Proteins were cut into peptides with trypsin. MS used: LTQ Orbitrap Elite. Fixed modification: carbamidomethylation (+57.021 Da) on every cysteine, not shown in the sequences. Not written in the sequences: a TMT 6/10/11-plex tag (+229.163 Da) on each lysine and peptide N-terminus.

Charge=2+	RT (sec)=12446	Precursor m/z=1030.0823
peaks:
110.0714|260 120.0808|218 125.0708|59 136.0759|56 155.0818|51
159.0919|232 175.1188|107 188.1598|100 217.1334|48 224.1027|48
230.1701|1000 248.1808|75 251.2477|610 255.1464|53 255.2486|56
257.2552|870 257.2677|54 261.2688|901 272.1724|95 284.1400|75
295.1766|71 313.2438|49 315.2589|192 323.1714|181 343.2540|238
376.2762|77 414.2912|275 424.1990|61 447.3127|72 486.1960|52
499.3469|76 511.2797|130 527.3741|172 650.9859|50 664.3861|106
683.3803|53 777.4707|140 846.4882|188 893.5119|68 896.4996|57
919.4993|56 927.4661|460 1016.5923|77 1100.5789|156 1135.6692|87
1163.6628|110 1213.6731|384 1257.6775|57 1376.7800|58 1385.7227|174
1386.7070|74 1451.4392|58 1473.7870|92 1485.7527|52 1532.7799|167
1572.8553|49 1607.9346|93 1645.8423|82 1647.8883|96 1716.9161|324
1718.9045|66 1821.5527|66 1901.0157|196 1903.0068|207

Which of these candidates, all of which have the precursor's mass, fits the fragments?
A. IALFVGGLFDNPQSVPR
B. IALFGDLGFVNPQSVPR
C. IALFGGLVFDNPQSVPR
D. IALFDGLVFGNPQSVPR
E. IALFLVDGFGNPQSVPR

Candidate B: IALFGDLGFVNPQSVPR.

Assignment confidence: 99%
Annotation: 120.08 immonium F, 175.12 y1, 230.17 cleaved tag, 255.15 y2-NH3, 272.17 y2, 315.26 a1, 343.25 b1, 414.29 b2, 527.37 b3, 683.38 y6, 846.49 b6, 896.50 y8, 1016.59 b8, 1100.58 y10, 1135.67 a9, 1163.66 b9, 1213.67 y11, 1376.78 b11, 1385.72 y13, 1532.78 y14, 1645.84 y15, 1716.92 y16